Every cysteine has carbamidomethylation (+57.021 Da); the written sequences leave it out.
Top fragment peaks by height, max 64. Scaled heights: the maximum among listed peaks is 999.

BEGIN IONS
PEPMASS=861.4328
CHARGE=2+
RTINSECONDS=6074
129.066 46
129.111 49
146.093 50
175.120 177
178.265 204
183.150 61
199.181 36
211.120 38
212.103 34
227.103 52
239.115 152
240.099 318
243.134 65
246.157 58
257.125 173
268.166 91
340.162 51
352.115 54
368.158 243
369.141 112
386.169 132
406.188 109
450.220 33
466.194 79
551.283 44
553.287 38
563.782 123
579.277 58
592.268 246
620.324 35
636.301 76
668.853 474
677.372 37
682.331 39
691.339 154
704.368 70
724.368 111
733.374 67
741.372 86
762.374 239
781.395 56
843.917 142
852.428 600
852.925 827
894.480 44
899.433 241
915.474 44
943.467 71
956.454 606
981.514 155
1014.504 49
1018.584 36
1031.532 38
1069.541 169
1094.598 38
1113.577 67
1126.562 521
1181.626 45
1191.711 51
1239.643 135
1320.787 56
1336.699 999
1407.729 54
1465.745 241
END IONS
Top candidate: QQEPLGLGHAVWCAR [very high, 99%]
Modifications: only the fixed ones; Elemental formula: C75H116N24O21S; Matched intensity: 82%; Bonds covered: 13 of 14; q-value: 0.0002; Source protein: UTP--glucose-1-phosphate uridylyltransferase (exoN, Q2K4B9); Residues: 108-122; Precursor neutral mass: 1720.851 Da
Fragment matches: 1336.699 -> y12, 852.925 -> p-NH3++, 956.454 -> y8, 852.428 -> p-H2O++, 1126.562 -> y10, 668.853 -> y12++, 240.099 -> b2-NH3, 592.268 -> y4, 368.158 -> b3-H2O, 899.433 -> y7, 1465.745 -> y13, 762.374 -> y6, 175.120 -> y1, 257.125 -> b2, 1069.541 -> y9, 691.339 -> y5, 239.115 -> b2-H2O, 1239.643 -> y11, 386.169 -> b3, 563.782 -> y10++, 369.141 -> b3-NH3, 724.368 -> y13-H2O++, 406.188 -> y3, 268.166 -> int. PLG, 466.194 -> b4-NH3, 636.301 -> b6-NH3, 943.467 -> b9-NH3, 733.374 -> y13++, 1113.577 -> b11-NH3, 579.277 -> b5-NH3, 246.157 -> y2, 227.103 -> int. EP, 1014.504 -> b10-NH3, 1031.532 -> b10, 620.324 -> y11++, 450.220 -> y7++

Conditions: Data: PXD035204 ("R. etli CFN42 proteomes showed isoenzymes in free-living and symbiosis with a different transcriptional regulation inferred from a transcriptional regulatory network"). Origin (species): Rhizobium etli CFN 42. Sample details: strain: CFN42; material: bacteroids from root nodules; setting: symbiosis with Phaseolus vulgaris; time: 18 days post-inoculation. Protease: trypsin. The peptide ions were fragmented by HCD; the mass spectrometer was LTQ.